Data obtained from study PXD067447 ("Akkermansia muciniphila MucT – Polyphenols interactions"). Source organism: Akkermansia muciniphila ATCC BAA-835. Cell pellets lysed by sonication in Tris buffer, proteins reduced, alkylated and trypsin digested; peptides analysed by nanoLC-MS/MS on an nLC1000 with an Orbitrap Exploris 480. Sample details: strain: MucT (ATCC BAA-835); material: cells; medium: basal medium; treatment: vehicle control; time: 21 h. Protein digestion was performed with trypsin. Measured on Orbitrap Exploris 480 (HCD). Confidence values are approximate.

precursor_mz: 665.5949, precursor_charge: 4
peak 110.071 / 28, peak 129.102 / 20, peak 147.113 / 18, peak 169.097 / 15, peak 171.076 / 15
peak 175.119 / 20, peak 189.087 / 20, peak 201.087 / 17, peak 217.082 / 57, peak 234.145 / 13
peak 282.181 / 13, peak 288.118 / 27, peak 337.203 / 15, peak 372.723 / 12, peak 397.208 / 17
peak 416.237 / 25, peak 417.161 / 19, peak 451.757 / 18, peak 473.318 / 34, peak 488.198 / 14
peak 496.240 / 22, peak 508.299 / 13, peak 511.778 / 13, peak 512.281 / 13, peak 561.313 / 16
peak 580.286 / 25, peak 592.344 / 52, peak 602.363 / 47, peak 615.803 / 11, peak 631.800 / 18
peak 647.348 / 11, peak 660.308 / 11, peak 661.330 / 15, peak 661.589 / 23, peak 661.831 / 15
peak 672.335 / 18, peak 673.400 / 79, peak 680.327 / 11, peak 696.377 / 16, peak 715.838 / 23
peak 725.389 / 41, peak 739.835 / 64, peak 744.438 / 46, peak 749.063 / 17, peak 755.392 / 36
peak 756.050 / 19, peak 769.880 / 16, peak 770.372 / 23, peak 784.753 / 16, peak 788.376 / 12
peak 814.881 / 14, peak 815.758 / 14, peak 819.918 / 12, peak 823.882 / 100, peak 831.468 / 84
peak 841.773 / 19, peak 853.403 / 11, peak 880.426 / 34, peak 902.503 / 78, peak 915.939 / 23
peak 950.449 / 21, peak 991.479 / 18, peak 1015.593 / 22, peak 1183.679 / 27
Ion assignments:
- immonium H, 110.071
- y1-H2O, 129.102
- y1, 147.113
- y3, 397.208
- b10²⁺, 561.313
- b14²⁺, 696.377
- y15²⁺, 769.880
- precursor-NH3⁴⁺, 661.330
- b9²⁺ 13C, 512.281
- b9²⁺, 511.778
- y2, 234.145
- b6-H2O, 647.348
Proposed peptide: HGDKRAPIFVGGGVVFGPRPCDYSK
Est. probability: 90%
Formula: C120H183N35O32S; Share of listed intensity explained: 12%; Cleavages seen: 6 of 24; Source protein: Large ribosomal subunit protein uL4 (rplD, B2UMT9); Protein's organism: Akkermansia muciniphila; Precursor neutral mass: 2658.350 Da